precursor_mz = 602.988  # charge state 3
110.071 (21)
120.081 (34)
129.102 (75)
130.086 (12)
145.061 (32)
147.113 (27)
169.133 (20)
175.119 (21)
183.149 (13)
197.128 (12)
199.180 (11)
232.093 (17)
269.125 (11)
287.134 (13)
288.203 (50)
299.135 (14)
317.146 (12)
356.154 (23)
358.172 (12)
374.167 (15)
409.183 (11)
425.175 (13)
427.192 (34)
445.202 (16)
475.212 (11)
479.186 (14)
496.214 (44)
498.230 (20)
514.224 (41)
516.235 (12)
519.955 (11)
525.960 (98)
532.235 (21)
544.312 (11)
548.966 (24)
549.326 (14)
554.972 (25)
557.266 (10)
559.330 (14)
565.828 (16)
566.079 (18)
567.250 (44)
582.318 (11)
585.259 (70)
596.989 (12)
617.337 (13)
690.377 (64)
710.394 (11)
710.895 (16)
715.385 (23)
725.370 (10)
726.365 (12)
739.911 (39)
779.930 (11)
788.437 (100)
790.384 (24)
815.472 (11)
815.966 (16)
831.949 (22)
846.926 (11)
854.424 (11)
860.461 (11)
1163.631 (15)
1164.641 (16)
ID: SGSPVFDKLRNEAMKK
Confidence in the match: highly likely, 90%
Runners-up: none
Modified residues: none | Calculated monoisotopic mass: 1805.9458 Da | Share of listed intensity explained: 40% | Cleavages seen: 7 of 15 | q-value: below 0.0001 | Protein match: Thioredoxin family protein (Amuc_0852, B2UQF0) | Residues: 45-60 | Residues whose order the peaks leave open: F6-D7, K8-K15
Fragment matches:
| m/z | ion |
|---|---|
| 147.113 | y1 |
| 559.330 | y9^2 |
| 690.377 | y11^2 |
| 739.911 | y12^2 |
| 788.437 | y13^2 |
| 525.960 | y13^3 |
| 831.949 | y14^2 |
| 554.972 | y14^3 |
| 860.461 | y15^2 |
| 145.061 | b2 |
| 232.093 | b3 |
| 129.102 | y1-H2O |
| 130.086 | y1-NH3 |
| 779.930 | y13-NH3^2 |
| 557.266 | b6-H2O |
| 596.989 | parent-H2O^3 |
| 120.081 | imm F |

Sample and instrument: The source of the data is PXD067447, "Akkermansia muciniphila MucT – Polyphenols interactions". The sample is from Akkermansia muciniphila ATCC BAA-835. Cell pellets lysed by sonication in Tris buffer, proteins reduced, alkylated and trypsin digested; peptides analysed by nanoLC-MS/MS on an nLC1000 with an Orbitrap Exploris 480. The sample: strain: MucT (ATCC BAA-835); material: cells; medium: basal medium; treatment: vehicle control; time: 21 h. Proteins were subjected to digestion with trypsin. Mass spectrometer: Orbitrap Exploris 480. Fragmentation method: HCD.